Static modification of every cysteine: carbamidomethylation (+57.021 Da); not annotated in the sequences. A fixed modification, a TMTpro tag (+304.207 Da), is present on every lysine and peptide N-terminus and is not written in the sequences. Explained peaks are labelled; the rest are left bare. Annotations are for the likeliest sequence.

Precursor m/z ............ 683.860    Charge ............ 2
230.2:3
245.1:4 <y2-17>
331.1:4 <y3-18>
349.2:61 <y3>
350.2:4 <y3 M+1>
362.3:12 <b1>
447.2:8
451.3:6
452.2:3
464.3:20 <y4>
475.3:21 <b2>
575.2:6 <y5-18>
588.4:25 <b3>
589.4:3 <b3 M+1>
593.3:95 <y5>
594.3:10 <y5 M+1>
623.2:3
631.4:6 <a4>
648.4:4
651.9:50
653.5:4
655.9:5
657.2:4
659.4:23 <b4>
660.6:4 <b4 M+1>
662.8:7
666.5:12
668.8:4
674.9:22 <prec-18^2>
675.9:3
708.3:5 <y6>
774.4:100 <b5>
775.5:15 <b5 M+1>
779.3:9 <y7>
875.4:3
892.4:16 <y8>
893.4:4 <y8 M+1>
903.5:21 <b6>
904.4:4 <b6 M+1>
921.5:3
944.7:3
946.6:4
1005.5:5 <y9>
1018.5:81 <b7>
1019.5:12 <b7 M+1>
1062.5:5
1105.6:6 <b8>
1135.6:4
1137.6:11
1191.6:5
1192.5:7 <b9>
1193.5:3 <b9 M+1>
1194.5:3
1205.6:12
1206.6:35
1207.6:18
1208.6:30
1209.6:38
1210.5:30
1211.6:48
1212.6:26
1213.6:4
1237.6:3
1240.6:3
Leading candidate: GILADEDSSR
Chance of being right: 99%
Other possibilities: -
Chemical formula: C50[13C]7H96N14[15N]2O22; Calculated mass: 1365.7061 Da; Intensity explained: 60%; Backbone bonds with an ion: 9 of 9; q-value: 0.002; Neutral mass: 1365.705 Da; Stretches of unproven order: none

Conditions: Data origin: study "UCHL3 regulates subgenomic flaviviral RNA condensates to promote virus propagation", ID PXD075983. The material is from Homo sapiens. Experimental condition: strain: HEK293; material: streptavidin pulldown of cell lysate; extract: biotinylated proteins (BASU proximity labelling, streptavidin enrichment); mixed conditions: ZIKV sfRNA-BoxB or control RNA motif, Zika virus or mock infection. The protease here was trypsin. The peptide ions were fragmented by CID; the mass spectrometer was Q Exactive HF. Expect fragment mass errors of up to 0.5 m/z.